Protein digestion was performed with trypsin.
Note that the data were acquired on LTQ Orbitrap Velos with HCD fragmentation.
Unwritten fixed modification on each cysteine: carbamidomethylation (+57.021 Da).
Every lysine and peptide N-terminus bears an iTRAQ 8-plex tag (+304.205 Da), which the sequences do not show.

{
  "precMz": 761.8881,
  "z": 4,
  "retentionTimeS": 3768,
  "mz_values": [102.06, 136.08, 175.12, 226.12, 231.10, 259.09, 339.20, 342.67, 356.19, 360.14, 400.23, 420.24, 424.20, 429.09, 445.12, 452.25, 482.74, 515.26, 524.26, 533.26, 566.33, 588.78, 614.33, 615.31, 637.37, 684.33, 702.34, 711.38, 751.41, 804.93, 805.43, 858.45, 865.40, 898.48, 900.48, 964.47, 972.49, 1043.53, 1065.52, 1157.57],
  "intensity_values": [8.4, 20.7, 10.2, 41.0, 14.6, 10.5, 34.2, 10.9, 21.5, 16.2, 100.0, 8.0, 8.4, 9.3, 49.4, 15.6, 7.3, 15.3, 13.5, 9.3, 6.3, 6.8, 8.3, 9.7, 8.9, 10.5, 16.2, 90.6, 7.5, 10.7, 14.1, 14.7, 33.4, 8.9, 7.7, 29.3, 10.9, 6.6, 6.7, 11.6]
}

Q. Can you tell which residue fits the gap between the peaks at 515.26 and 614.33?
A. Delta = 99.07; match: valine (V) (residue mass 99.07).

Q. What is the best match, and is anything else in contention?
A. M[Oxidation]YSYVTEELPQLINANFPVDPQR, probability 99%

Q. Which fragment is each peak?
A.
imm E 102.06
imm Y 136.08
y1 175.12
internal-PQ 226.12
internal-TE 231.10
internal-EE 259.09
internal-LPQ 339.20
y6++ 356.19
internal-TEE 360.14
y3 400.23
b1 452.25
y4 515.26
internal-PQLIN 566.33
y5 614.33
b2 615.31
internal-PQLINA 637.37
b3-H2O 684.33
b3 702.34
y6 711.38
y14++ 804.93
y14++ isotope 805.43
y7 858.45
b4 865.40
b5-CH4SO 900.48
b5 964.47
y8 972.49
y9 1043.53
b6 1065.52
y10 1157.57

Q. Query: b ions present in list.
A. b1, b2, b3, b4, b5 and b6.